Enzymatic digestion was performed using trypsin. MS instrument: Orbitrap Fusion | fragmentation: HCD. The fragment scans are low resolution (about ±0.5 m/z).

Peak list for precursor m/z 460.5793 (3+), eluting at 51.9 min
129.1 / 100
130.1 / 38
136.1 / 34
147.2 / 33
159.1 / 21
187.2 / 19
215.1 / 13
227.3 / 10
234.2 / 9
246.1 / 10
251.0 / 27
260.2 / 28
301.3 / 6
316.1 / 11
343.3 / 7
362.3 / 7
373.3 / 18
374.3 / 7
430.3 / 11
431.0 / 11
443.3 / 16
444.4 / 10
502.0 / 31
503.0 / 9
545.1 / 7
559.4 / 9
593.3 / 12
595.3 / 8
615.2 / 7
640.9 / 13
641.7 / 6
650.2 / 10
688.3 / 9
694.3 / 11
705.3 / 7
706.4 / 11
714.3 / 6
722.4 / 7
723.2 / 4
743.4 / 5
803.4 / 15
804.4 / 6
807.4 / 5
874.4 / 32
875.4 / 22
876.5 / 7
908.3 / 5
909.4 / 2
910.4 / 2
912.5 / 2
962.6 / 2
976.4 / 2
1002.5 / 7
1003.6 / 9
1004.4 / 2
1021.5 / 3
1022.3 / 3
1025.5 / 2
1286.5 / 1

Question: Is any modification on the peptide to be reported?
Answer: Modifications to report: none.

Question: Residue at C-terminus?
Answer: Lysine (K).

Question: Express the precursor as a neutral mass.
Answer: Taking the proton mass 1.00728 off the m/z and then multiplying by 3 gives 1378.716 Da.

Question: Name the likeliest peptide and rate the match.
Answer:
* VDYKADEWLLK | 99%

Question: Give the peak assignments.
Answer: [(129.1, "y1-H2O"), (136.1, "Y immonium"), (147.2, "y1"), (159.1, "W immonium"), (187.2, "a2 or y3²⁺"), (215.1, "b2"), (260.2, "y2"), (373.3, "y3"), (502.0, "y8²⁺"), (559.4, "y4"), (640.9, "y10²⁺"), (688.3, "y5"), (803.4, "y6"), (804.4, "y6 iso1"), (874.4, "y7"), (875.4, "y7 iso1"), (1002.5, "y8")]

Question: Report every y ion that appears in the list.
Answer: y1, y2, y3, y4, y5, y6, y7, y8 and y10.

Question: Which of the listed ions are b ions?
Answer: b2.